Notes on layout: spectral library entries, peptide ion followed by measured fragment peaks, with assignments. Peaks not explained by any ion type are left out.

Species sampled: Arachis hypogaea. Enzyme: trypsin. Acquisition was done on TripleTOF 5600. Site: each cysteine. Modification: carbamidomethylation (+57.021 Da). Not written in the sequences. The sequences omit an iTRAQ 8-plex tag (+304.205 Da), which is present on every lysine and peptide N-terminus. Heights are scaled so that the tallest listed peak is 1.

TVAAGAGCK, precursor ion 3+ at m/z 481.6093
	305.212 : 0.21 intact tag
	406.261 : 0.44 b1
	451.318 : 1.00 y1
	487.313 : 0.25 b2-H2O
	505.322 : 0.50 b2
	548.361 : 0.19 a3
	576.362 : 0.46 b3
	611.346 : 0.27 y2
	647.395 : 0.17 b4
	704.422 : 0.34 b5
Chance of being right: 99%

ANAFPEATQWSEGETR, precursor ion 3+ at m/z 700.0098
	159.092 : 0.15 imm W
	175.120 : 0.18 y1
	199.109 : 0.12 internal-PE-CO
	227.103 : 0.27 internal-PE
	276.167 : 0.17 y2
	298.138 : 0.19 internal-PEA
	305.215 : 0.12 intact tag
	376.252 : 0.26 b1
	462.227 : 0.17 y4
	490.293 : 0.52 b2
	533.329 : 0.16 a3
	561.327 : 0.93 b3
	591.278 : 0.11 y5
	678.295 : 0.47 y6
	708.399 : 1.00 b4
	864.373 : 0.45 y7
	934.496 : 0.12 b6
	975.428 : 0.11 y8-NH3
	1088.569 : 0.10 b8-H2O
	1390.602 : 0.12 y12
Chance of being right: 99%

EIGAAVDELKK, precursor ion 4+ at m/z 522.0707
	305.208 : 0.22 intact tag
	406.262 : 0.14 a1
	434.248 : 1.00 b1
	451.314 : 0.68 y1
	547.332 : 0.16 b2
	604.360 : 0.72 b3
	675.397 : 0.48 b4
	675.425 : 0.21 internal-ELK
	746.425 : 0.28 b5
	1240.779 : 0.21 y5
Chance of being right: 99%